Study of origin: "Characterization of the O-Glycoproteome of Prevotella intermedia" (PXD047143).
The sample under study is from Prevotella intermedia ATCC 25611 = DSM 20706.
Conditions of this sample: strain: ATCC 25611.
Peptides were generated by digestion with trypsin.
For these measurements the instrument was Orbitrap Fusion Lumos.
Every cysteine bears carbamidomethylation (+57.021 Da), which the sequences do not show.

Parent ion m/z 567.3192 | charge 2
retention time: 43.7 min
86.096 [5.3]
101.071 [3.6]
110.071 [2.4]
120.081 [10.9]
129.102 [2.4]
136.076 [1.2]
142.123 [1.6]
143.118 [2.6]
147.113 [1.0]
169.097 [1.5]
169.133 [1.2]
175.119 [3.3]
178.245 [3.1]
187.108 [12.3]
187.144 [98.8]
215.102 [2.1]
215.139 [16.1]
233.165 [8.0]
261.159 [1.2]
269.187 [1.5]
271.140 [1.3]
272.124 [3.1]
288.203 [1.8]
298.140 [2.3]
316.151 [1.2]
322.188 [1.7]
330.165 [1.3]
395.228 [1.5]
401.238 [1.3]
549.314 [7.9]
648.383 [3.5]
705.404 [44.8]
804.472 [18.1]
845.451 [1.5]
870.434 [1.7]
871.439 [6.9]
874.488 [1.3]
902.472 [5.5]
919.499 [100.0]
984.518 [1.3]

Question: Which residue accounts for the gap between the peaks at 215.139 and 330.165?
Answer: Here the gap is 115.026, a match for aspartate (D) with its residue mass of 115.027.

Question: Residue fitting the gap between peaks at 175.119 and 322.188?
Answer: Difference 147.069, in line with phenylalanine (F) (residue mass 147.068).

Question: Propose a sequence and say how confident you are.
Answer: TIDVGVNLFR - secure, 99%

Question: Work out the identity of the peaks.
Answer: y1 at 175.119, y2 at 322.188, y4 at 549.314, y5 at 648.383, y6 at 705.404, y7 at 804.472, y8 at 919.499, b2 at 215.139, b3 at 330.165, y8-17 at 902.472, a2 at 187.144, int(DV-28) at 187.108, int(DV) at 215.102, int(LF-28) at 233.165, int(LF) at 261.159, int(GVN) at 271.140, int(DVG) at 272.124, L/I immonium at 86.096, F immonium at 120.081